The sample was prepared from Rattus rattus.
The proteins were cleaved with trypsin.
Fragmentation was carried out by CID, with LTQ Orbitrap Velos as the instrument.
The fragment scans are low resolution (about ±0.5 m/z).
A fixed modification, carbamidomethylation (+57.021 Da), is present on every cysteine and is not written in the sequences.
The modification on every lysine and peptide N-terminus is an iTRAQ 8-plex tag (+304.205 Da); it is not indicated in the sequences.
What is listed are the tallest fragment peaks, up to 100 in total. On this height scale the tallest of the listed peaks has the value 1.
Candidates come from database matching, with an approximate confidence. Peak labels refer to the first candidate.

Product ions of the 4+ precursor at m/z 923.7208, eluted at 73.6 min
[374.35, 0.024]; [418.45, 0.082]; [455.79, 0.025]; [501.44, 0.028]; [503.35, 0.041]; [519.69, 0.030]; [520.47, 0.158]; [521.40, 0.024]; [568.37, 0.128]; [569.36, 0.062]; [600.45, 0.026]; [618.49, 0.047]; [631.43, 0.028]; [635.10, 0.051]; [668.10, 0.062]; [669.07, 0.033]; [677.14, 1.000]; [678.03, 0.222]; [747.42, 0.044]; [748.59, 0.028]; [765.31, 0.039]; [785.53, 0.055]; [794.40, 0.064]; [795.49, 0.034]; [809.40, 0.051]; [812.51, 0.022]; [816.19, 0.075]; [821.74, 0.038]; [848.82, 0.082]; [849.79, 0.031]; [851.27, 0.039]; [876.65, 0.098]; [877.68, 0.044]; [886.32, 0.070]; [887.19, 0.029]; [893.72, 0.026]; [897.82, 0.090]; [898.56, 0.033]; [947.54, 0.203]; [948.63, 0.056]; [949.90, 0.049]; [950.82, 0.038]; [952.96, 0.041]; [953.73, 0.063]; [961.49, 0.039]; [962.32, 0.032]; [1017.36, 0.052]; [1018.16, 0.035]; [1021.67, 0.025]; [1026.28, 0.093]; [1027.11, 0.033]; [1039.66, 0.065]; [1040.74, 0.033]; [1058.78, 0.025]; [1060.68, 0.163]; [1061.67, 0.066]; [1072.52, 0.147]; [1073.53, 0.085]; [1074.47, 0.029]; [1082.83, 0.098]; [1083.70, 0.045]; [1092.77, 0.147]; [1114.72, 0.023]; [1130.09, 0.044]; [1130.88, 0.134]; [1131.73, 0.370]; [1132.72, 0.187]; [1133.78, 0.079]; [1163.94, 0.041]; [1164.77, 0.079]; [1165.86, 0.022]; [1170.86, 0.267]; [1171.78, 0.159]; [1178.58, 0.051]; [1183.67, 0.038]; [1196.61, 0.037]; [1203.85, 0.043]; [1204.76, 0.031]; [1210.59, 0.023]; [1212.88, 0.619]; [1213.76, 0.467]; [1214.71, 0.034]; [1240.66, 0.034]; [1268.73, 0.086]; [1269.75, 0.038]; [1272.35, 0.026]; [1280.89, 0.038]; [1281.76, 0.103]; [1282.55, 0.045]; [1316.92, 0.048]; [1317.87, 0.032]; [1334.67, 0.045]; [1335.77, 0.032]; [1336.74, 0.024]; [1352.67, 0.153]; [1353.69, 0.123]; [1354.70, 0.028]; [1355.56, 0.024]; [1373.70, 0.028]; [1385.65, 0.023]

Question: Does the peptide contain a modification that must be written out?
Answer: Nope.

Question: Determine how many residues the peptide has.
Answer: 30 residues in total.

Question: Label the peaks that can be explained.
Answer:
mz,ion
374.35,y4
568.37,y6 +PP
1039.66,y10
520.47,y10^2+
1352.67,y13 +PTD
677.14,y13^2+
897.82,y16^2+ +YYD
961.49,y17^2+ +Q
1026.28,y18^2+ +E
1082.83,y19^2+ +L
1212.88,y21^2+ +PY
418.45,b1 +I
618.49,b3 +TV
747.42,b4 +E
876.65,b5 +E
947.54,b6 +A
1060.68,b7 +L
1131.73,b8 +A
1268.73,b9 +H
1170.86,b17^2+
1130.88,b27^3+
600.45,b3-18
569.36,y6 isotope
877.68,b5 isotope
948.63,b6 isotope
1040.74,y10 isotope
1061.67,b7 isotope
1132.72,b8 isotope
1353.69,y13 isotope

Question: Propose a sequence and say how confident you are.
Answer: ITVEEALAHPYLEQYYDPTDEVSRPPAAGR [99%]

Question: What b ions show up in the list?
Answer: b1, b3, b4, b5, b6, b7, b8, b9, b17 and b27.

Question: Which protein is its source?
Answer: Isoform 2 of Mitogen-activated protein kinase 3 (Mapk3, P21708-2, Rattus norvegicus), residues 320 to 349.

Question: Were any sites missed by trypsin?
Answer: There are none.

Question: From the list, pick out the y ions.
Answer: y4, y6, y10, y13, y16, y17, y18, y19 and y21.